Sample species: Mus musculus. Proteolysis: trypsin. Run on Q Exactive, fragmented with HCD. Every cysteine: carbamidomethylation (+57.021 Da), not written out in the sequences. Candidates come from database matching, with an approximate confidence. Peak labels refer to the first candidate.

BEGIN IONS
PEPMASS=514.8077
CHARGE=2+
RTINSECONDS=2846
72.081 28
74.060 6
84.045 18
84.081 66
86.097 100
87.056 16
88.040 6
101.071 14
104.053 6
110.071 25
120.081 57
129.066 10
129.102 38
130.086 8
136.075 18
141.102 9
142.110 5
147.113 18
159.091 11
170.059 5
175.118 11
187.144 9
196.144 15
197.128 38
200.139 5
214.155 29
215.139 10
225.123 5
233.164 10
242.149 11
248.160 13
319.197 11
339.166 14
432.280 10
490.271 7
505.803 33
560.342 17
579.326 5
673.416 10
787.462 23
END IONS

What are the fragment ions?
imm T: 74.060
imm Q-NH3: 84.045
imm K-NH3: 84.081
imm L/I: 86.097
imm N: 87.056
a1: 101.071
y1-H2O: 129.102
y1-NH3: 130.086
y1: 147.113
a2: 214.155
b2-NH3: 225.123
b2: 242.149
y2: 248.160
y3: 319.197
b3-NH3: 339.166
y4: 432.280
precursor-H2O++: 505.803
y5: 560.342
b5-H2O: 579.326
y6: 673.416
y7: 787.462

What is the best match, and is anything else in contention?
{"QINIQLATK": "very strong, 99%"}

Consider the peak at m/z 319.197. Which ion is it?
m/z 319.197, ion y3, the last 3 residues (ATK), charge 1+.

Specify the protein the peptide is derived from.
Voltage-gated hydrogen channel 1 (Hvcn1, Q3U2S8), residues 229 to 237.